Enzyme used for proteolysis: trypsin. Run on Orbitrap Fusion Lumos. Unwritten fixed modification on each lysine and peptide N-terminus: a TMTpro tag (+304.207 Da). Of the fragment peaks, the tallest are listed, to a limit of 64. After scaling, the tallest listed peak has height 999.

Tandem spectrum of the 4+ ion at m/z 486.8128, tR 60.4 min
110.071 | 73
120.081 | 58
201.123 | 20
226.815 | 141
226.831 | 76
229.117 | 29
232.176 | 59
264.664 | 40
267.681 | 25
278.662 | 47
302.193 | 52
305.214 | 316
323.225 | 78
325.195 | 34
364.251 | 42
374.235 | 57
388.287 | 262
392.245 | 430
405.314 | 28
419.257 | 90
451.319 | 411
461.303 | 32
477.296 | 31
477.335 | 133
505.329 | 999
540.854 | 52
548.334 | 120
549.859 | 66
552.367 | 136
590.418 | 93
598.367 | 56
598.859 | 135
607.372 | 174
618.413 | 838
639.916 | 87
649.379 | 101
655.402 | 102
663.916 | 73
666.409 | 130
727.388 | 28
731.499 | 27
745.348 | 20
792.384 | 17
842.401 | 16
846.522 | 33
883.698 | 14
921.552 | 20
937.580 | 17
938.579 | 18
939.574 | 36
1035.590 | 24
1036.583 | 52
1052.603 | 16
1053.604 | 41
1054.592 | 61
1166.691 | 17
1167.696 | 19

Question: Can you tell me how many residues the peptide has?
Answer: 9 residues in total.

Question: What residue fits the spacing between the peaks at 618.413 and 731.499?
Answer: The spacing comes out at 113.086. That corresponds to leucine or isoleucine (L/I), residue mass 113.084.

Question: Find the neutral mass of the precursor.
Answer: 1943.222 Da. Working: subtract the proton mass 1.00728 from the m/z, then multiply by 4.

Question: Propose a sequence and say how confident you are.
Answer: SILIDKNTK, 99%

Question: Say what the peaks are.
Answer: 451.319 -> y(1)+, 552.367 -> y(2)+, 666.409 -> y(3)+, 549.859 -> y(4)++, 607.372 -> y(5)++, 663.916 -> y(6)++, 392.245 -> b(1)+, 505.329 -> b(2)+, 618.413 -> b(3)+, 731.499 -> b(4)+, 846.522 -> b(5)+, 639.916 -> b(6)++, 267.681 -> y(2)-H2O++, 649.379 -> y(3)-NH3+, 325.195 -> y(3)-NH3++, 540.854 -> y(4)-H2O++, 598.367 -> y(5)-H2O++, 598.859 -> y(5)-NH3++, 655.402 -> y(6)-NH3++, 364.251 -> a(1)+, 477.335 -> a(2)+, 590.418 -> a(3)+, 201.123 -> internal ID-CO, 229.117 -> internal ID, 548.334 -> internal DK, 305.214 -> whole tag